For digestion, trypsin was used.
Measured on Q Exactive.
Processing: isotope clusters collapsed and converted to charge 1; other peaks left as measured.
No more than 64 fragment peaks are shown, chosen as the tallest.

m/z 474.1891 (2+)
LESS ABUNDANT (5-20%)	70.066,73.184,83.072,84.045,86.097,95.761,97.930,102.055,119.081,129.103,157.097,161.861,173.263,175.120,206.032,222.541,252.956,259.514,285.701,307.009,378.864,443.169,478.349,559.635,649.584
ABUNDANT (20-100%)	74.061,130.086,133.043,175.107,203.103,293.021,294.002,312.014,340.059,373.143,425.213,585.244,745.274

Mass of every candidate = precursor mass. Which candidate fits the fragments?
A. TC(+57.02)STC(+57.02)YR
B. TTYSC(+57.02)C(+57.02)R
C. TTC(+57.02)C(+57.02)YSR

Select C (TTC(+57.02)C(+57.02)YSR). Matched fragment ions of the b and y series: 1 for A, 4 for B and 6 for C.

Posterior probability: 90%
Fragment matches: 175.120 y1, 425.213 y3, 585.244 y4, 745.274 y5, 373.143 y5++, 203.103 b2, 74.061 a1, 175.107 a2, 133.043 imm. C(cam)